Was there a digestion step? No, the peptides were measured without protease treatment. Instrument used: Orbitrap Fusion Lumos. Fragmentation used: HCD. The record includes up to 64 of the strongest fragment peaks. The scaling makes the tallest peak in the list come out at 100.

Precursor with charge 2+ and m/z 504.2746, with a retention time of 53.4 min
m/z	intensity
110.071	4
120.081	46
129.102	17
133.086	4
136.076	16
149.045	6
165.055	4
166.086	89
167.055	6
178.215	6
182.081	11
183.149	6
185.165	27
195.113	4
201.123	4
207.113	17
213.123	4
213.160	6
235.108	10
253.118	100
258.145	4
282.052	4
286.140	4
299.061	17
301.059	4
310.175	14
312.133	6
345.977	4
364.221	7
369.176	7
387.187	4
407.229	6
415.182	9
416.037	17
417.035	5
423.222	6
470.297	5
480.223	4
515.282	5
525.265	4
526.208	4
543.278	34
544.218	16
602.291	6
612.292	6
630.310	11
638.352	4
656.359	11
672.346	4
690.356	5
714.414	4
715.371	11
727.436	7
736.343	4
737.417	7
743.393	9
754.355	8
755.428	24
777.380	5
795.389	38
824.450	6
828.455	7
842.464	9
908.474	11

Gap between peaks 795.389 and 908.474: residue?
The match is leucine or isoleucine (L/I): gap 113.085, residue mass 113.084.

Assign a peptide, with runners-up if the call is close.
VLKEEGVSF
Assignment confidence: 99%

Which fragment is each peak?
[(253.12, "y2"), (166.09, "y1"), (120.08, "Imm-F"), (795.39, "y7"), (185.17, "a2"), (755.43, "b7"), (908.47, "y8"), (656.36, "b6"), (235.11, "y2-H2O"), (415.18, "internal EEGV"), (842.46, "b8"), (369.18, "internal KEE-H2O"), (737.42, "b7-H2O"), (727.44, "a7"), (213.16, "b2"), (824.45, "b8-H2O"), (470.30, "b4"), (777.38, "y7-H2O"), (638.35, "b6-H2O"), (387.19, "internal KEE"), (286.14, "internal EGV"), (258.15, "internal KE")]

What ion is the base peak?
At m/z 253.118 the ion is y2, which denotes the last 2 residues (SF), charge 1+.

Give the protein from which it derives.
DNA-dependent protein kinase catalytic subunit (PRKDC, P78527), residues 1211 to 1219.

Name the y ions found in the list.
y1, y2, y7 and y8.